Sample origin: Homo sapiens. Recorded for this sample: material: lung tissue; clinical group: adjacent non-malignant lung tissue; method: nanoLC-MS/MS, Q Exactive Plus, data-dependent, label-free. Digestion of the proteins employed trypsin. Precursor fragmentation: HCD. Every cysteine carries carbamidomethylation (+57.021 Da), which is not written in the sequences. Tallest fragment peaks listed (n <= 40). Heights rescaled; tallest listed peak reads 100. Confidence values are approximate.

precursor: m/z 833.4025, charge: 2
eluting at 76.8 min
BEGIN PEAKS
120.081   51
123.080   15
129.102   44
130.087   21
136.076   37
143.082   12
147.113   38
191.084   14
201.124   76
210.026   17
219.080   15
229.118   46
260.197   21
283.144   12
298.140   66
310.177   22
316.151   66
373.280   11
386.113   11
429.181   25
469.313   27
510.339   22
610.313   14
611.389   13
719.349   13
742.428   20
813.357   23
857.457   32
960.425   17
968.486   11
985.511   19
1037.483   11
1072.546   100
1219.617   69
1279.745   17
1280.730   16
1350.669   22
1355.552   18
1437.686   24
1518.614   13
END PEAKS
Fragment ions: 1072.55 is y9 | 201.12 is a2 | 1219.62 is y10 | 316.15 is b3 | 298.14 is b3-H2O | 120.08 is immonium F | 229.12 is b2 | 129.10 is y1-H2O | 147.11 is y1 | 857.46 is y7 | 429.18 is b4-H2O | 1437.69 is y12 | 510.34 is y4 | 1350.67 is y11 | 260.20 is y2 | 130.09 is y1-NH3 | 742.43 is y6 | 985.51 is y8 | 219.08 is internal SM | 610.31 is y10++ | 191.08 is internal SM-CO | 719.35 is y12++ | 611.39 is y5 | 968.49 is y8-NH3 | 373.28 is y3
Peptide call: DLSMFSQN(+0.98)MTHIIK, very strong
Modified residues: deamidation on N8; Molecular formula: C72H116N18O23S2; Cleavages seen: 12 of 13; Taxon: Homo sapiens